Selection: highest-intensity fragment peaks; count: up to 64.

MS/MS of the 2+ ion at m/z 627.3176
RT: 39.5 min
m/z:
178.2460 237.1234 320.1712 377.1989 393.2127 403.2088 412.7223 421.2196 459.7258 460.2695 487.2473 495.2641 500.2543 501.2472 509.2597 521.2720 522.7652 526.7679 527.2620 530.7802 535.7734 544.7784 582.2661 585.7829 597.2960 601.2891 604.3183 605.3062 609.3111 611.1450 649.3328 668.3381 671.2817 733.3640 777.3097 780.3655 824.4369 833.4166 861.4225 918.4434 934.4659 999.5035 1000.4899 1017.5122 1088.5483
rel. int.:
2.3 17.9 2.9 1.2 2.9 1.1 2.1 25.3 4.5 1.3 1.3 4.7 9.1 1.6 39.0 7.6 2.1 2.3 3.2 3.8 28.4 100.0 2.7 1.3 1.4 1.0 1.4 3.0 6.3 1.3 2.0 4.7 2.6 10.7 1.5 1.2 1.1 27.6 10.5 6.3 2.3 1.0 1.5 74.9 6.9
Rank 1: RYTPSQQGVAF - 0.99
Modifications: none | Precursor error: +0.5 ppm | Backbone bonds with an ion: 8 of 10 | Source protein: SNW domain-containing protein 1 (SNW1, Q13573)
Interpreted peaks:
544.7784: b10^2
1017.5122: b9
509.2597: b9^2
535.7734: b10-H2O^2
833.4166: y8
421.2196: b3
237.1234: y2
733.3640: b6
861.4225: b7
521.2720: y5
1088.5483: b10
918.4434: b8
459.7258: b8^2
605.3062: b5
320.1712: b2
393.2127: y4
934.4659: y9
649.3328: y6
501.2472: b4-NH3
1000.4899: b9-NH3
597.2960: internal-PSQQGV
403.2088: b3-H2O
999.5035: b9-H2O

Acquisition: Biological source: Homo sapiens. Recorded for this sample: material: CD34-enriched hematopoietic progenitor cells from mobilized blood; clinical group: benign (no hematological malignancy); extract: HLA class I peptides (W6/32 immunoaffinity); method: nano-LC-MS/MS, Orbitrap Fusion Lumos, CID, positive. Enzyme: none (no digestion step). Precursor fragmentation: CID.